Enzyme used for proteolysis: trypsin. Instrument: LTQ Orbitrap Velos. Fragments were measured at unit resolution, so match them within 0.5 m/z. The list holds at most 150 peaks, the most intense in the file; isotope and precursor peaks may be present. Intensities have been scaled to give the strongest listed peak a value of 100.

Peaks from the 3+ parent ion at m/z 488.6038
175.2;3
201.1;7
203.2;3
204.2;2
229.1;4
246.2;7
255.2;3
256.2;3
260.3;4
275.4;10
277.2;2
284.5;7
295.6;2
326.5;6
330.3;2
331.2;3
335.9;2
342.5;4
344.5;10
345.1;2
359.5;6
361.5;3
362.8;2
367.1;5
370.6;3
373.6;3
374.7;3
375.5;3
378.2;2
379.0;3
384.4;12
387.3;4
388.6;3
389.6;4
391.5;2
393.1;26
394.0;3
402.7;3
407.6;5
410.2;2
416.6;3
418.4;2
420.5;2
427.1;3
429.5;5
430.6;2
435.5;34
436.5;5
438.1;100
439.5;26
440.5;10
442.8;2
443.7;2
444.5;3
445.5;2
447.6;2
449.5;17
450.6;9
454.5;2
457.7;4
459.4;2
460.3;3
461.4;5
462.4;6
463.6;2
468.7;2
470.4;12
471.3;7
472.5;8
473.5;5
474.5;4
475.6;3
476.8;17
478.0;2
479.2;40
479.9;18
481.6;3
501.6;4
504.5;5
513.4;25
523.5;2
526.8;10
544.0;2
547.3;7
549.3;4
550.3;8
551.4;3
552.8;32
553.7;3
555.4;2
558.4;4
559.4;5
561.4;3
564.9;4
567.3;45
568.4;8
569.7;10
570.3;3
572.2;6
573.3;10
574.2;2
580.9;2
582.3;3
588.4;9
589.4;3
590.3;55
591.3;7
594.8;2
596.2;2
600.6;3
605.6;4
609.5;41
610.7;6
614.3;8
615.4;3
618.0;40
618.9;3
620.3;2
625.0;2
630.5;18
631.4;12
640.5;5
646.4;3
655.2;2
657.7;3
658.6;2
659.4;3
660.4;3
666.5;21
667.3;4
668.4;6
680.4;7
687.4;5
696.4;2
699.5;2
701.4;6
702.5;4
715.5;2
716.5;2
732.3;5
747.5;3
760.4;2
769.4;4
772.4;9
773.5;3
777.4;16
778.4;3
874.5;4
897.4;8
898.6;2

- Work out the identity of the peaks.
  255.2 [y2], 439.5 [y4], 567.3 [y5], 680.4 [y6], 777.4 [y7], 874.5 [y8], 438.1 [y8 2+], 590.3 [b5], 687.4 [b6], 344.5 [b6 2+], 393.1 [b7 2+], 449.5 [b8 2+], 513.4 [b9 2+], 569.7 [b10 2+], 573.3 [b5-NH3], 550.3 [y5-NH3 or y10-H2O 2+], 440.5 [y4 13C], 568.4 [y5 13C], 574.2 [b5-NH3 13C], 591.3 [b5 13C], 778.4 [y7 13C]

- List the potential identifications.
  KFADQPPIQLAVH
Confidence: secure, 99%
Close rivals: none found

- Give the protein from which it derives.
  60S ribosomal protein L29 (BEMITA_LOCUS7547, A0A9P0F3W6), residues 69 to 81.

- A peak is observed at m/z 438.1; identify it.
  For m/z 438.1, the assignment is y8 2+: the last 8 residues (PPIQLAVH), charge 2+.